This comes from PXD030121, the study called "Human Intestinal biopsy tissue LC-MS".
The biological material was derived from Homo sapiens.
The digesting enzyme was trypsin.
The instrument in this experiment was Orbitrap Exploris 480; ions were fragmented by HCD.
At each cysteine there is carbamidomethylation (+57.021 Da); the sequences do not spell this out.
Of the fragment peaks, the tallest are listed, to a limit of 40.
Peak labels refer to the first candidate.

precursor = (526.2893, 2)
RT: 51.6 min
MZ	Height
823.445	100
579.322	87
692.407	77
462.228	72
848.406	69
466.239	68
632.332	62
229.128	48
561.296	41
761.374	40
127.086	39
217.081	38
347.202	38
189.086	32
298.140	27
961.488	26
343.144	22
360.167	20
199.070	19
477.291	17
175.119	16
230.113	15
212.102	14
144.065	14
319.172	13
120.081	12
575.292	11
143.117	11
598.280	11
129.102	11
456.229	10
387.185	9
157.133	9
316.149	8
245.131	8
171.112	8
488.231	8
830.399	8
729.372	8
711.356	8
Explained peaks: 120.081 imm. F | 175.119 y1 | 212.102 b2-NH3 | 229.128 b2 | 245.131 int. ML | 319.172 y3 | 343.144 b3-NH3 | 360.167 b3 | 456.229 b4-NH3 | 466.239 y4 | 579.322 y5 | 692.407 y6 | 823.445 y7
Best hit: GK[+43.0058]MLLFSGR - 0.75; [+43.0058]-GKMLLFSGR - 0.15